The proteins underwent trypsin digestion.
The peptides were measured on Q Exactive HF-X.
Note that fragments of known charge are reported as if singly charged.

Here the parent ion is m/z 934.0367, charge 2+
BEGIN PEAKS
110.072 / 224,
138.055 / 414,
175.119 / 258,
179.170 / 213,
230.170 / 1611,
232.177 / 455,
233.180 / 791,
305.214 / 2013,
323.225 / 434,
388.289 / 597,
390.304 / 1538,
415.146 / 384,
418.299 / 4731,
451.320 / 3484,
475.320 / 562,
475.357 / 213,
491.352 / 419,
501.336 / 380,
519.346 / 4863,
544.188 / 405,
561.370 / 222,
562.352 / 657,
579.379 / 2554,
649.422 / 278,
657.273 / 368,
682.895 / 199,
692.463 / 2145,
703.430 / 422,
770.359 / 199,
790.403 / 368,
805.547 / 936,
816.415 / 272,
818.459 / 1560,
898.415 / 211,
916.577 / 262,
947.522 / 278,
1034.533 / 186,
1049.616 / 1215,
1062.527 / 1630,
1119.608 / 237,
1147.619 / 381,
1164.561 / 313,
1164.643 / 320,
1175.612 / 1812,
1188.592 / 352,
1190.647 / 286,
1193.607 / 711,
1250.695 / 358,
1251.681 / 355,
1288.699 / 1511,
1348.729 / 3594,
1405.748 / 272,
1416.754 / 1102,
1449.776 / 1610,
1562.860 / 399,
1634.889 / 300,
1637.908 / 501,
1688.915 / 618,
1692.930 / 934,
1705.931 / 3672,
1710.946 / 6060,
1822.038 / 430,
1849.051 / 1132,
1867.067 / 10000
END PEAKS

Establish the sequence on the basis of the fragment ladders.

The 2+ precursor at m/z 934.0367 corresponds to a neutral mass of 1866.059 Da.

y series, reading in from the C-terminus, initial value water plus a proton (19.018):
y1 451.320: +432.302 = K(+304.21)
y2 579.379: +128.059 = Q
y3 692.463: +113.084 = L/I
y4 805.547: +113.084 = L/I
y6 1049.616: +244.069 = a gap consistent with D + E, or M(+15.99) + P
y7 1164.643: +115.027 = D
y8 1251.681: +87.038 = S
y9 1348.729: +97.048 = P
y10 1449.776: +101.047 = T
Gap from the last y ion to MH+: 417.29 = L/I with the terminal +304.21

b series, reading in from the N-terminus, initial value a proton (1.007):
b1 418.299: +417.292 = L/I with the terminal +304.21
b2 519.346: +101.047 = T
b4 703.430: +184.084 = a gap consistent with P + S
b5 818.459: +115.029 = D
b7 1062.527: +244.068 = a gap consistent with D + E
b8 1175.612: +113.085 = L/I
b9 1288.699: +113.087 = L/I
b10 1416.754: +128.055 = Q
Beyond the last b ion, up to the whole peptide (MH+, less water): 432.30 = K(+304.21)

So far the sequence reads (tmtpro)-LTPSD<244.068>LLQK(tmtpro), with masses in place of the unread parts. Read L as L or I.

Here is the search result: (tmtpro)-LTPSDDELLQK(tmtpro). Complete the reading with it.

Gap 244.068 -> DE (244.070)
Its calculated mass is 1866.060 Da, and the precursor gives 1866.059.

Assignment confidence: 0.99
Fragment annotation:
- 305.214: cleaved tag
- 390.304: a(1)
- 415.146: PSDD internal
- 418.299: b(1)
- 451.320: y(1)
- 491.352: a(2)
- 501.336: b(2)-H2O
- 519.346: b(2)
- 544.188: PSDDE internal
- 561.370: y(2)-H2O
- 562.352: y(2)-NH3
- 579.379: y(2)
- 657.273: PSDDEL internal
- 692.463: y(3)
- 703.430: b(4)
- 805.547: y(4)
- 818.459: b(5)
- 916.577: y(5)-H2O
- 1034.533: a(7)
- 1049.616: y(6)
- 1062.527: b(7)
- 1147.619: y(7)-NH3
- 1164.643: y(7)
- 1175.612: b(8)
- 1251.681: y(8)
- 1288.699: b(9)
- 1348.729: y(9)
- 1416.754: b(10)
- 1449.776: y(10)
- 1867.067: precursor